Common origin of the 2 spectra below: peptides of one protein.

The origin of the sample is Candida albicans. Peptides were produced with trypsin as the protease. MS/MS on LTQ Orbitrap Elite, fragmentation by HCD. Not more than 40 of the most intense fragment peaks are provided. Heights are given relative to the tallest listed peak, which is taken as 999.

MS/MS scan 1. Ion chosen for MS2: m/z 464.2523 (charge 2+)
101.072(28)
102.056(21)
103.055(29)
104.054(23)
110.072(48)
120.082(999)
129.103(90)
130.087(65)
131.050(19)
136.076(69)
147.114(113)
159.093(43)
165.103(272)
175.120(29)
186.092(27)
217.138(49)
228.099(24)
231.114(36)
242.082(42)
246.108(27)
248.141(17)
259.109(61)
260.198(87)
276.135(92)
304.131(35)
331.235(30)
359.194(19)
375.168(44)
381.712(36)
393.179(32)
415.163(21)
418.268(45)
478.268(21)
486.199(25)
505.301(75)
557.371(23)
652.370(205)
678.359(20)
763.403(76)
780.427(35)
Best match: FQFSSALK
Match confidence: near certain
Peak labels:
imm. F	120.082
y6	652.370
y1	147.114
b2	276.135
y1-H2O	129.103
y2	260.198
y7-NH3	763.403
y5	505.301
y1-NH3	130.087
b2-NH3	259.109
y4	418.268
y7-H2O++	381.712
y7	780.427
int FSSA	393.179
y3	331.235
imm. Q	101.072
int SSA	246.108
int SSA-H2O	228.099
int SSAL	359.194
a2	248.141

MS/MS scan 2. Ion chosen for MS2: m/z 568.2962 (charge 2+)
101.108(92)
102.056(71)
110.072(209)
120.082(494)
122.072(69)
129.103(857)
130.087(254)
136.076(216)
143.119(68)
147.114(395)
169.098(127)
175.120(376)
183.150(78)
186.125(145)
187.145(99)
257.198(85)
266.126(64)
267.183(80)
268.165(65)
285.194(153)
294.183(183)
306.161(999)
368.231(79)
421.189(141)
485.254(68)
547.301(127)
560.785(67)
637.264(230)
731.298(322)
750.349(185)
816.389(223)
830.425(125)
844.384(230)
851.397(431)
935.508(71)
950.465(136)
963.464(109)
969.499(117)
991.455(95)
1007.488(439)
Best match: KGVTITDDMR
Match confidence: near certain
Peak labels:
y2	306.161
y9	1007.488
y7	851.397
y1	175.120
y5	637.264
y6	750.349
b3	285.194
b2	186.125
y3	421.189
y8	950.465
b2-NH3	169.098
b8	830.425
a1	101.108
a3	257.198
b3-H2O	267.183
b4-H2O	368.231
b3-NH3	268.165

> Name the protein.
Ion-transporting P-type ATPase (SPF1, Q59Q34).

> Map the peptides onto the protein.
FQFSSALK (582-589), KGVTITDDMR (903-912).

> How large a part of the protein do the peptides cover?
The peptides include 18 of the 1223 residues of the protein (1%).